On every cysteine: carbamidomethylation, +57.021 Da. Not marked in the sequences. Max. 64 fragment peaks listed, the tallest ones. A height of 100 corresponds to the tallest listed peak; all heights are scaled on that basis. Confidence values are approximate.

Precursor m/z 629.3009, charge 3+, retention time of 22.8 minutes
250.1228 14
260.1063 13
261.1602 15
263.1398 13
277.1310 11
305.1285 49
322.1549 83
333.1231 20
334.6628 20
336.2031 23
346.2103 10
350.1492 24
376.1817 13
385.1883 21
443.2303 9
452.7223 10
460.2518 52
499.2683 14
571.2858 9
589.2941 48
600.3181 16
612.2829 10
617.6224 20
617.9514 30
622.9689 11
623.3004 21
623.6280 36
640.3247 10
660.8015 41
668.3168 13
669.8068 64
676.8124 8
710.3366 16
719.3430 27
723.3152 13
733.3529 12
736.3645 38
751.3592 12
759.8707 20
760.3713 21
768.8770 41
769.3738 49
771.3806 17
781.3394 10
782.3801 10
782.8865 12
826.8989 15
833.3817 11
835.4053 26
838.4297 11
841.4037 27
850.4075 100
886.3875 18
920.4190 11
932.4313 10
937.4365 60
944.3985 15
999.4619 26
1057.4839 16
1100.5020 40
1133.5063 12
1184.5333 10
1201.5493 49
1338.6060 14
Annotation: y3 (346.2103), y4 (460.2518), y5 (589.2941), y6 (736.3645), y7 (850.4075), y8 (937.4365), y9 (1100.5020), y10 (1201.5493), y11 (1338.6060), y11++ (669.8068), y12++ (719.3430), y13++ (768.8770), b2 (350.1492), y4-NH3 (443.2303), y5-H2O (571.2858), y7-NH3 (833.3817), y8-NH3 (920.4190), y10-NH3 (1184.5333), y11-H2O++ (660.8015), y12-H2O++ (710.3366), y13-H2O++ (759.8707), y13-NH3++ (760.3713), y14-H2O++ (841.4037), b9-NH3 (1133.5063), a2 (322.1549), p-H2O+++ (623.3004), p-NH3+++ (623.6280), internal YV (263.1398), internal VVH (336.2031), internal YVVH (499.2683), y13++ isotope (769.3738)
Rank 1: WYVVHTYSNFENQAK (99%)
PTMs: none
Elemental formula: C88H120N22O25
Monoisotopic mass: 1884.8795 Da
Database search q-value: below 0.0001
Protein: Transcription termination/antitermination protein NusG (nusG, Q1D7U8)
Position in protein: 5-19
Species: Myxococcus xanthus
Measured neutral mass: 1884.881 Da

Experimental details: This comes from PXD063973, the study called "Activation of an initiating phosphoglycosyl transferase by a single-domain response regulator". Sample source (organism): Myxococcus xanthus DK 1622. Sample details: strain: DK1622 background; material: cells. Enzymatic digestion was performed using trypsin. Tandem mass spectra were obtained on Orbitrap Exploris 480 by means of HCD fragmentation.